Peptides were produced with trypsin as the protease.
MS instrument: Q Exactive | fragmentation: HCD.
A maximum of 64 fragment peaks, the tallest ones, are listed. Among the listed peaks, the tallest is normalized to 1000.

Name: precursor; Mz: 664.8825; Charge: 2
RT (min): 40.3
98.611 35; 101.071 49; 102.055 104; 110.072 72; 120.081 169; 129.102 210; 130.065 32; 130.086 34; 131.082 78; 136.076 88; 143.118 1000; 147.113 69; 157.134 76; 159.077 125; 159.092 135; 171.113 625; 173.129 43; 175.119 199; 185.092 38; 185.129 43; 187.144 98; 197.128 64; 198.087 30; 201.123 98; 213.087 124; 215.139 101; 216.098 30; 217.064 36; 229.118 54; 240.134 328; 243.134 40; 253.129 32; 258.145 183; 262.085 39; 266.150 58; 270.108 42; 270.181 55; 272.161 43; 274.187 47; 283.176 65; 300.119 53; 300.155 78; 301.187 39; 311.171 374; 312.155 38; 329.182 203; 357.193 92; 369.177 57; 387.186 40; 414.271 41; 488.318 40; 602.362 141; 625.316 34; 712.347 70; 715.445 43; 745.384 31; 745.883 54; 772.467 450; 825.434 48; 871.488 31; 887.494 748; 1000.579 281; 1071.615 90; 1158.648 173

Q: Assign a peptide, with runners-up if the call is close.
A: GISAIDGLNTLVR
Est. probability: 99%

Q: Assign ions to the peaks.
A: [(175.119, "y(1)"), (274.187, "y(2)"), (488.318, "y(4)"), (602.362, "y(5)"), (715.445, "y(6)"), (772.467, "y(7)"), (887.494, "y(8)"), (1000.579, "y(9)"), (1071.615, "y(10)"), (1158.648, "y(11)"), (171.113, "b(2)"), (258.145, "b(3)"), (329.182, "b(4)"), (240.134, "b(3)-H2O"), (311.171, "b(4)-H2O"), (143.118, "a(2)"), (301.187, "a(4)"), (131.082, "internal-SA-CO"), (157.134, "internal-AI-CO"), (159.077, "internal-SA"), (173.129, "internal-IS-CO"), (185.129, "internal-AI"), (187.144, "internal-TL-CO"), (197.128, "internal-TL-H2O"), (198.087, "internal-NT-H2O"), (201.123, "internal-IS"), (215.139, "internal-TL"), (216.098, "internal-NT"), (229.118, "internal-ID"), (272.161, "internal-ISA"), (300.155, "internal-AID"), (387.186, "internal-SAID")]

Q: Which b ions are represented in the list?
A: b2, b3 and b4.

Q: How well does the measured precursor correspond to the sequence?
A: Theoretical m/z = 664.8803, thus error = +3.4 ppm.

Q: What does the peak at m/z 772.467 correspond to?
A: That peak, m/z 772.467, is y(7): the last 7 residues (GLNTLVR), charge 1+.